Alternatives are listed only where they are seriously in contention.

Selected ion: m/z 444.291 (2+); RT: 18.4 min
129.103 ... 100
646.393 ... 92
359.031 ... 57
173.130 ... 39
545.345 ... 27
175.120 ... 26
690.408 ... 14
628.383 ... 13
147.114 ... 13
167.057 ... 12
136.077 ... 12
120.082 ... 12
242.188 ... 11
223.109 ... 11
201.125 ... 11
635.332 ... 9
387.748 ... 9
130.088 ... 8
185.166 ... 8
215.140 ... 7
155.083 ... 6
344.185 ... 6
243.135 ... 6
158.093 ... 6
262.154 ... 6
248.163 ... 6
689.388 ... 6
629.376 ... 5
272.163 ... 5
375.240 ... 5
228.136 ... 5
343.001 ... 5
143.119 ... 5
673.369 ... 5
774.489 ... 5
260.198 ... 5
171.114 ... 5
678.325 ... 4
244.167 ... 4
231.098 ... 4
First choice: LKTGLLSR
How sure: very strong
Formula: C39H74N12O11
Precursor neutral mass: 886.567 Da
Peak assignments:
129.103 ... 100 unknown
646.393 ... 92 y6
359.031 ... 57 unknown
173.130 ... 39 unknown
545.345 ... 27 y5
175.120 ... 26 y1
690.408 ... 14 unknown
628.383 ... 13 y6-H2O
147.114 ... 13 unknown
167.057 ... 12 unknown
136.077 ... 12 unknown
120.082 ... 12 unknown
242.188 ... 11 b2
223.109 ... 11 unknown
201.125 ... 11 unknown
635.332 ... 9 unknown
387.748 ... 9 y7 2+
130.088 ... 8 unknown
185.166 ... 8 unknown
215.140 ... 7 unknown
155.083 ... 6 unknown
344.185 ... 6 unknown
243.135 ... 6 unknown
158.093 ... 6 y1-NH3
262.154 ... 6 y2
248.163 ... 6 unknown
689.388 ... 6 unknown
629.376 ... 5 unknown
272.163 ... 5 int(TGL)
375.240 ... 5 y3
228.136 ... 5 unknown
343.001 ... 5 unknown
143.119 ... 5 unknown
673.369 ... 5 unknown
774.489 ... 5 y7
260.198 ... 5 unknown
171.114 ... 5 unknown
678.325 ... 4 unknown
244.167 ... 4 unknown
231.098 ... 4 unknown

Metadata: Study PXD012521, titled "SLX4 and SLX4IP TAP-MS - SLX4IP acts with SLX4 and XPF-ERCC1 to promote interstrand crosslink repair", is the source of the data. This one is from Homo sapiens. Conditions of this sample: strain: HEK293T; material: cells; genotype: stable expression of C-terminal SFB-tagged SLX4IP; treatment: untreated; extract: tandem affinity purification (streptavidin and S-protein beads). Digestion protease: trypsin. Fragmentation was carried out by HCD, with Q Exactive as the instrument.